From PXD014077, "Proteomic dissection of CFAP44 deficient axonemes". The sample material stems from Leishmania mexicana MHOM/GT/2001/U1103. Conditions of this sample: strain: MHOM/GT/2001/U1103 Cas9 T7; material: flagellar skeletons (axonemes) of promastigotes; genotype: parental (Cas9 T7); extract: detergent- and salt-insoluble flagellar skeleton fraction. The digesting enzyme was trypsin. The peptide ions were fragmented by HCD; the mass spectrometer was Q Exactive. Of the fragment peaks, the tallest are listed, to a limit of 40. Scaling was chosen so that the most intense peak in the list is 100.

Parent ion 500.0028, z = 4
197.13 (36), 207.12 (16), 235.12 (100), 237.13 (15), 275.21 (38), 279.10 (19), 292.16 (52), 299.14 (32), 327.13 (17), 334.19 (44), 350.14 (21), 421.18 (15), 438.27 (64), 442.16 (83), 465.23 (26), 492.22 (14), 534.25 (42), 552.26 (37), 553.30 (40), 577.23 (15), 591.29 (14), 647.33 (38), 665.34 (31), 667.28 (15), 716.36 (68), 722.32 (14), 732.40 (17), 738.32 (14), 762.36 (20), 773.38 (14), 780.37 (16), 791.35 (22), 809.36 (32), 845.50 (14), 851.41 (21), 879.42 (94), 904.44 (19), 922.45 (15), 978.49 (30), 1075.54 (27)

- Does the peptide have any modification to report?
  None.

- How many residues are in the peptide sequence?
  17 residues long.

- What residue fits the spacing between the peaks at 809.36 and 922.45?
  They sit 113.09 apart, and that matches leucine or isoleucine (L/I) (residue mass 113.08).

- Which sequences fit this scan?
  AADPHVMSLPVYYDYKK (prob. 0.99)

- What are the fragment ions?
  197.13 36 int(PV)
207.12 16 int(PH-CO)
235.12 100 int(PH)
237.13 15 int(HV)
275.21 38 y2
279.10 19 int(YD)
292.16 52 int(YK)
299.14 32 int(YY-CO)
327.13 17 int(YY)
334.19 44 int(PHV)
350.14 21 int(DPH)
421.18 15 none
438.27 64 y3
442.16 83 int(YYD)
465.23 26 int(PHVM)
492.22 14 b5
534.25 42 none
552.26 37 int(PHVMS)
553.30 40 y4
577.23 15 none
591.29 14 b6
647.33 38 none
665.34 31 int(PHVMSL)
667.28 15 none
716.36 68 y5
722.32 14 b7
732.40 17 none
738.32 14 none
762.36 20 none
773.38 14 none
780.37 16 b14^2+
791.35 22 b8-H2O
809.36 32 b8
845.50 14 none
851.41 21 none
879.42 94 y6
904.44 19 b9-H2O
922.45 15 b9
978.49 30 y7
1075.54 27 y8

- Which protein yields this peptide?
  Dynein intermediate-chain-like protein (LMXM_24_0280, E9AWL7), residues 61 to 77.